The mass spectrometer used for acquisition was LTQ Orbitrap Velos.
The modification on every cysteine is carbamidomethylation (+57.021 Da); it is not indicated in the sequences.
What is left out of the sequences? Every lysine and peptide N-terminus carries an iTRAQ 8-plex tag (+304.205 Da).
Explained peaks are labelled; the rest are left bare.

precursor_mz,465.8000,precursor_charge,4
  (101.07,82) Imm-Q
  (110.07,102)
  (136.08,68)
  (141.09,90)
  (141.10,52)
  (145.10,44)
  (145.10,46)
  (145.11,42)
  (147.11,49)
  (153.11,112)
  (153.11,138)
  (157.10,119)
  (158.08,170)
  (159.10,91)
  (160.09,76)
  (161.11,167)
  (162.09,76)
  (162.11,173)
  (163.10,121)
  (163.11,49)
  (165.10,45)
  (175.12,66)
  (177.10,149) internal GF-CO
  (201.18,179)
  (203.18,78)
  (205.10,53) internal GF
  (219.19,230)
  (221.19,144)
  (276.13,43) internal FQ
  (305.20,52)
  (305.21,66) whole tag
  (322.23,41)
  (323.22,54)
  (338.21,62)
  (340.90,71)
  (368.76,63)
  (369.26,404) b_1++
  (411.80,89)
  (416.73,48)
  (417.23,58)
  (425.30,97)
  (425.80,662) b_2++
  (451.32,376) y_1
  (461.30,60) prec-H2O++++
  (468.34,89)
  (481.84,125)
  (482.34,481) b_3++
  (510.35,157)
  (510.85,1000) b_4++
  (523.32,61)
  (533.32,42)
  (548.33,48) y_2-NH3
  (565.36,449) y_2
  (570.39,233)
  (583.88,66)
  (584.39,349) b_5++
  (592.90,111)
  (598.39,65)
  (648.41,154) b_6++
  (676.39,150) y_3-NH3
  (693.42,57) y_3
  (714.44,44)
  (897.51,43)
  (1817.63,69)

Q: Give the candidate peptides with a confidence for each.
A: KLLGFQNK
Certainty: confident, 99%

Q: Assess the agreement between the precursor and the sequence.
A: Calculated m/z: 465.8013; error: -2.8 ppm.

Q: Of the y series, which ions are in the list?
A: y1, y2 and y3.